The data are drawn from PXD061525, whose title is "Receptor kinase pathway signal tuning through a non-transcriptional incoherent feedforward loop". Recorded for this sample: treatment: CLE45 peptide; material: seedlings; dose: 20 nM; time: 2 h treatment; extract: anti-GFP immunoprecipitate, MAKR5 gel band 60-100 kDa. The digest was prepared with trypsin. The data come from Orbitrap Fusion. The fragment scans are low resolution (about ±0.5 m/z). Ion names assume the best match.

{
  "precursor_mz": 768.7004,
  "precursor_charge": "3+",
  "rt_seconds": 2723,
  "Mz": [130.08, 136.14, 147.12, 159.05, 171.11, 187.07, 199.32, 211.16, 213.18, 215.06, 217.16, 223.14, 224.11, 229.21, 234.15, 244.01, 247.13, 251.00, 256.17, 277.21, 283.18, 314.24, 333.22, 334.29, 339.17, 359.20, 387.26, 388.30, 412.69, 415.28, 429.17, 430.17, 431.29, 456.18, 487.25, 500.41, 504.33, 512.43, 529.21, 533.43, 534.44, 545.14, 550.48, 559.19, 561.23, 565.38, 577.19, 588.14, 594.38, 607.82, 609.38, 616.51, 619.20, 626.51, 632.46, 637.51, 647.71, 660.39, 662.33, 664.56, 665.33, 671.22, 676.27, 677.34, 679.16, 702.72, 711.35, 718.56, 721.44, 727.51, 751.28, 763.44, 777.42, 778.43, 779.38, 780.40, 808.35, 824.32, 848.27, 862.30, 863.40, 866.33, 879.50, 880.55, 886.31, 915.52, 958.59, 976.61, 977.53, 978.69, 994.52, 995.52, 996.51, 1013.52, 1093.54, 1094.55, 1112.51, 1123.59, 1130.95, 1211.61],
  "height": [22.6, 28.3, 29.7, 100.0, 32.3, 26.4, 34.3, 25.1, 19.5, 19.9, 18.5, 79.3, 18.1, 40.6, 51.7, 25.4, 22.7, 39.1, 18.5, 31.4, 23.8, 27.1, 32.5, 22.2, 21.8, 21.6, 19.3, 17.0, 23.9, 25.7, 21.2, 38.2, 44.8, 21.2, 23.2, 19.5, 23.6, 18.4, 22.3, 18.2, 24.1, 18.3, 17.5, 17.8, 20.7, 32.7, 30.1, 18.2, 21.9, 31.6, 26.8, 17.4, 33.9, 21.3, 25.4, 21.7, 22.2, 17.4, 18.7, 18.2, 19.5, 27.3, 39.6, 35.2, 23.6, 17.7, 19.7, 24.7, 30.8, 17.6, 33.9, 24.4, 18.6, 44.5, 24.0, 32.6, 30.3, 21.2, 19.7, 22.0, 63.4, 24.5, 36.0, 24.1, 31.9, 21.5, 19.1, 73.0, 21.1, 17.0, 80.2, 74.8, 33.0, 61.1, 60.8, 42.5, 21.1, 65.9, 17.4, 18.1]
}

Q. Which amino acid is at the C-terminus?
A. Lysine [K].

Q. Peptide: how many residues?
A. Peptide length = 21 residues.

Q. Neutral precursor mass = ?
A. From (m/z − 1.00728) × 3 we get 2303.079 Da.

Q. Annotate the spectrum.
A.
  147.12 y1
  234.15 y2
  333.22 y3
  565.38 y5
  283.18 y5++
  721.44 y7
  778.43 y8
  879.50 y9
  994.52 y10
  1093.54 y11
  251.00 b2
  609.38 b5
  866.33 b7
  1013.52 b8
  1112.51 b9
  1211.61 b10
  130.08 y1-NH3
  217.16 y2-NH3
  223.14 a2
  136.14 immonium Y
  159.05 immonium W
  779.38 y8 iso1
  880.55 y9 iso1
  1094.55 y11 iso1

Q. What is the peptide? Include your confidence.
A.
- SYWGDQEFVVVDTGGVMTVSK (prob. 99%)

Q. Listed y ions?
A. y1, y2, y3, y5, y7, y8, y9, y10 and y11.